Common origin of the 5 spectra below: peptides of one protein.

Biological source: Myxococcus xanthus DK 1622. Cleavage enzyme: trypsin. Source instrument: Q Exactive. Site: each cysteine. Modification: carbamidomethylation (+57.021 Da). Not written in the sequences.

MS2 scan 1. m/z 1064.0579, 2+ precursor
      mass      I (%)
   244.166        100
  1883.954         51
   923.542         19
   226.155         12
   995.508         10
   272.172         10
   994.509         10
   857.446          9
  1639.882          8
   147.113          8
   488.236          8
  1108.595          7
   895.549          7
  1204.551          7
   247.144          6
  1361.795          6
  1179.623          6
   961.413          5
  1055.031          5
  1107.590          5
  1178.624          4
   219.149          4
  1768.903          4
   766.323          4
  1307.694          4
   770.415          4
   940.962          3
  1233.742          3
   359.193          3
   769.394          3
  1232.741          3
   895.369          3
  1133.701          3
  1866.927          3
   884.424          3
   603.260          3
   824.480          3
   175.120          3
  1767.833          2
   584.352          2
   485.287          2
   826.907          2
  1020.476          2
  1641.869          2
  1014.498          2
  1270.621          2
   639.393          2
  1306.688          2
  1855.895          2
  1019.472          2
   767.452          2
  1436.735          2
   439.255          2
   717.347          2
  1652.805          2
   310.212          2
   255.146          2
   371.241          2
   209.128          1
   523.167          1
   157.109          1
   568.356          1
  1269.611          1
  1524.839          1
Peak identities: y2 at 244.17 | b18 at 1883.95 | b10 at 923.54 | y2-H2O at 226.16 | b16 at 1639.88 | y1 at 147.11 | y4 at 488.24 | a10 at 895.55 | b14 at 1361.80 | b17 at 1768.90 | y6 at 766.32 | b13 isotope at 1233.74 | y3 at 359.19 | b13 at 1232.74 | y7 at 895.37 | b18-NH3 at 1866.93 | y5 at 603.26 | b9 at 824.48 | b6 at 639.39 | b8 at 767.45 | int(PLVE) at 439.26 | int(PLVEYD) at 717.35 | int(VPL) at 310.21 | int(YDED) at 523.17 | b5 at 568.36 | b15 at 1524.84
Peptide call: RQVLAAGAGVPLVEYDEDPK 0.99

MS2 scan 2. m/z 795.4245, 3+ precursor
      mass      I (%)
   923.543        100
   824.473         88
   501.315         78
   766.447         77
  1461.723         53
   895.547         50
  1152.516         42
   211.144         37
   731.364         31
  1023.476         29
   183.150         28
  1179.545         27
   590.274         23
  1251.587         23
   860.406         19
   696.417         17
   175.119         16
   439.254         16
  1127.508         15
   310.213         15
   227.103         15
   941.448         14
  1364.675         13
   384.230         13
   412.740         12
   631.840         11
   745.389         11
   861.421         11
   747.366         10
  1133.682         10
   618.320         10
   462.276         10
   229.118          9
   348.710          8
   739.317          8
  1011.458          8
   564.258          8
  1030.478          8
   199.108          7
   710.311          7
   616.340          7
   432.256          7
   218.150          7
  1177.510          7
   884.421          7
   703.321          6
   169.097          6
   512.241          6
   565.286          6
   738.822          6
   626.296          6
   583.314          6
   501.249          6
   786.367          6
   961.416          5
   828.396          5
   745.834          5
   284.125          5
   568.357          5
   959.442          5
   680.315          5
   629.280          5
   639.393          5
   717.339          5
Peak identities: b10 at 923.54 | b9 at 824.47 | y4 at 501.32 | y12 at 1461.72 | a10 at 895.55 | y9 at 1152.52 | int(PL) at 211.14 | y12++ at 731.36 | y8 at 1023.48 | int(PL-CO) at 183.15 | y10 at 1251.59 | y7 at 860.41 | b7 at 696.42 | y1 at 175.12 | int(PLVE) at 439.25 | int(VPL) at 310.21 | y11 at 1364.68 | b9++ at 412.74 | y6 at 745.39 | b12 at 1133.68 | b10++ at 462.28 | int(VE) at 229.12 | b7++ at 348.71 | y5 at 616.34 | y8++ at 512.24 | y10++ at 626.30 | b5 at 568.36 | b6 at 639.39
Peptide call: RQVLAAGAGVPLVEYDEDPKTR 0.99
Another precursor seems to contribute: DAPEPAETTDGFWR/2 at m/z 796.36, with b3 at 284.13 | y4 at 565.29 | y5 at 680.32 | y8 at 1011.46 | y10 at 1179.55

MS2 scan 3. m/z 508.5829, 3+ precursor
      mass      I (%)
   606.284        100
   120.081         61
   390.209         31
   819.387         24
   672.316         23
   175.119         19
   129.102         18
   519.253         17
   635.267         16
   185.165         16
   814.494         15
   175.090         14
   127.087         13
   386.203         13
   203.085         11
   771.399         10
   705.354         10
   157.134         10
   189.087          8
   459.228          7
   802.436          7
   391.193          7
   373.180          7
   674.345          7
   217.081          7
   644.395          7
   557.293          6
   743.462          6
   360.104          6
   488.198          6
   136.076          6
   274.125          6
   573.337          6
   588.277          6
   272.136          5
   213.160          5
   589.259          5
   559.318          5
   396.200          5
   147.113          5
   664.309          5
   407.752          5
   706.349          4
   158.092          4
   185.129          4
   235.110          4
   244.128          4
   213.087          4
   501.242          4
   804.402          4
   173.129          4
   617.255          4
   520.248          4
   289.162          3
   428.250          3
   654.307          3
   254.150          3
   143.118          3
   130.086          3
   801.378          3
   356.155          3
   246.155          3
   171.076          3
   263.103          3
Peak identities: y5 at 606.28 | imm F at 120.08 | y3 at 390.21 | b7 at 819.39 | b6 at 672.32 | y1 at 175.12 | y4 at 519.25 | y6 at 705.35 | a2 at 157.13 | int(SE-CO) at 189.09 | y3-NH3 at 373.18 | int(SE) at 217.08 | b5 at 557.29 | int(DED) at 360.10 | int(KDED) at 488.20 | y5-H2O at 588.28 | y2-NH3 at 272.14 | y5-NH3 at 589.26 | y1-NH3 at 158.09 | b2 at 185.13 | int(DF-CO) at 235.11 | int(KD) at 244.13 | y4-H2O at 501.24 | y2 at 289.16 | b4 at 428.25 | b6-H2O at 654.31 | b7-H2O at 801.38 | int(DF) at 263.10
Peptide call: ALKDEDFVSETNR 0.99

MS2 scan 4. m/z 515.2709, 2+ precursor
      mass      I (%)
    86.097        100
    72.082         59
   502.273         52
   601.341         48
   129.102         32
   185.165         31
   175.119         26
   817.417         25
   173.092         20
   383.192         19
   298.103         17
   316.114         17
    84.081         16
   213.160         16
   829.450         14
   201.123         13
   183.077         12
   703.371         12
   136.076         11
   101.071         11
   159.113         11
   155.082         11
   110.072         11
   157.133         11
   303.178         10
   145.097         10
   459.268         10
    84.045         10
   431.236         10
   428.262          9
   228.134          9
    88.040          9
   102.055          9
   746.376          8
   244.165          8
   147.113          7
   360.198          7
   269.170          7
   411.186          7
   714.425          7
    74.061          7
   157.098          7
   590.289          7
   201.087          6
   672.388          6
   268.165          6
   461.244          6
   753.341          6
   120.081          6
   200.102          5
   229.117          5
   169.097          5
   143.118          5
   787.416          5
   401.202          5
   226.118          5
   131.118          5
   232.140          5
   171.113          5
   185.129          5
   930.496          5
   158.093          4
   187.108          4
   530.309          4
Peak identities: imm L/I at 86.10 | imm V at 72.08 | y5 at 502.27 | y6 at 601.34 | int(IV-CO) at 185.17 | y1 at 175.12 | a2 at 173.09 | b3-H2O at 298.10 | b3 at 316.11 | int(IV) at 213.16 | y8 at 829.45 | int(DI-CO) at 201.12 | b2-H2O at 183.08 | imm Q at 101.07 | y3 at 303.18 | imm E-H2O at 84.05 | y4 at 431.24 | imm D at 88.04 | a1 at 102.06 | b4-H2O at 411.19 | y7 at 714.43 | b2 at 201.09 | int(AQ) at 200.10 | int(DI) at 229.12 | int(VA-CO) at 143.12 | y2 at 232.14 | int(VA) at 171.11 | y1-NH3 at 158.09
Peptide call: EADIVAQAGR 0.99

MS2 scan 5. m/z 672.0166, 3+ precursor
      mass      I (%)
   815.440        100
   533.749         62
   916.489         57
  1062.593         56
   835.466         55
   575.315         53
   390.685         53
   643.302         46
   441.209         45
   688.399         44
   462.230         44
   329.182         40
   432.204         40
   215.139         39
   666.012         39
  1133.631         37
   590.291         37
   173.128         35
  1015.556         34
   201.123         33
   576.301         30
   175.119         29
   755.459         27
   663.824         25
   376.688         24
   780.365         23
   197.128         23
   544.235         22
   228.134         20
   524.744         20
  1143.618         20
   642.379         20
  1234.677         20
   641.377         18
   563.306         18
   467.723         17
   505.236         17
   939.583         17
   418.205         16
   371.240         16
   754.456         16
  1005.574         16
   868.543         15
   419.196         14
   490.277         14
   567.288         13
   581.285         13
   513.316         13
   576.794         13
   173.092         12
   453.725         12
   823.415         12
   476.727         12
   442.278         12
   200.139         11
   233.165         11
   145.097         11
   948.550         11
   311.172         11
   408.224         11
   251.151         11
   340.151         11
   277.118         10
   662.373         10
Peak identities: b10++ at 533.75 | y10 at 1062.59 | y7 at 835.47 | y5 at 575.32 | b6++ at 390.69 | b5 at 643.30 | b7++ at 441.21 | y6 at 688.40 | y4 at 462.23 | b7-H2O++ at 432.20 | precursor-H2O+++ at 666.01 | y11 at 1133.63 | b11++ at 590.29 | y1 at 175.12 | b12++ at 663.82 | b6 at 780.37 | b4 at 544.24 | int(GGL) at 228.13 | b10-H2O++ at 524.74 | y12 at 1234.68 | b8-H2O++ at 467.72 | b9++ at 505.24 | y9 at 1005.57 | b11-H2O++ at 581.29 | int(TA) at 173.09 | b8++ at 476.73 | int(TA-CO) at 145.10 | y8 at 948.55
Peptide call: EREEVHTAGGLFIIGTER 0.99
Another precursor seems to contribute: TVQVTPVEFPAR/2 at m/z 672.37, with b2 at 201.12 | b3 at 329.18 | y4 at 490.28 | y7 at 815.44 | y8 at 916.49 | y9 at 1015.56 | y10 at 1143.62

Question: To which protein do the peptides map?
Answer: Protein translocase subunit SecA (secA, Q1D1H8).

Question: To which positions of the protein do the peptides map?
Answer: ALKDEDFVSETNR (37-49), EADIVAQAGR (469-478), EREEVHTAGGLFIIGTER (555-572), RQVLAAGAGVPLVEYDEDPK (675-694), RQVLAAGAGVPLVEYDEDPKTR (675-696).

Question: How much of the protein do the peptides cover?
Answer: 63 of 940 residues (7%).